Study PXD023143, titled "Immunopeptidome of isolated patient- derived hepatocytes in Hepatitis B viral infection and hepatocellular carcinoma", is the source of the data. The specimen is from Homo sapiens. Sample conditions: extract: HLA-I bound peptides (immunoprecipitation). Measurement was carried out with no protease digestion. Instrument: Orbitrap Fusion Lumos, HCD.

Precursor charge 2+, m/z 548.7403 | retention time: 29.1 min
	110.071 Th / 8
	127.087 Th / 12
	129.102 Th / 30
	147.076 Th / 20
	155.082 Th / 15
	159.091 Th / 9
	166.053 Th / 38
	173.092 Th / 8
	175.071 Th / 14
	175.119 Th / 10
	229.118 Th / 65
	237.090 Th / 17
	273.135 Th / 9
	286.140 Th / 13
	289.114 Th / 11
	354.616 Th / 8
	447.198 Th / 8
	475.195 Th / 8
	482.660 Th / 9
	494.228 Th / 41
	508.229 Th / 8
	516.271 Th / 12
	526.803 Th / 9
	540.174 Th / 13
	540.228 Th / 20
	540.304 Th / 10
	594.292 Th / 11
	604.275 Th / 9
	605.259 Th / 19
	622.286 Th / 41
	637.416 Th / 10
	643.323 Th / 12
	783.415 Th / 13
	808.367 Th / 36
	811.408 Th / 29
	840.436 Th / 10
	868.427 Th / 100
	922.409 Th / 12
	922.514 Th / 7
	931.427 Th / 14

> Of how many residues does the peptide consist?
A total of 9 residues.

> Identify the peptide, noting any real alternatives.
SSNWQKEAM(+15.99)
Reliability: 99%

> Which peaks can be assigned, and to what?
622.286: y5
494.228: y4
166.053: y1
808.367: y6
147.076: a2
540.228: precursor-NH3²⁺
605.259: y5-NH3
237.090: y2
175.071: b2
931.427: b8
922.409: y7
289.114: b3
604.275: y5-H2O
159.091: Imm-W
173.092: y2-CH4SO
475.195: b4
447.198: a4

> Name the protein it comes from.
SUN domain-containing protein 2 (SUN2, Q9UH99), residues 295 to 303.

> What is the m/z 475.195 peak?
The ion b4 gives the peak at m/z 475.195; it corresponds to the first 4 residues (SSNW), charge 1+.

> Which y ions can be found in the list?
y1, y2, y4, y5, y6 and y7.

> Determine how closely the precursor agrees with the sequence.
With a calculated m/z of 548.7400, the error comes to +0.5 ppm.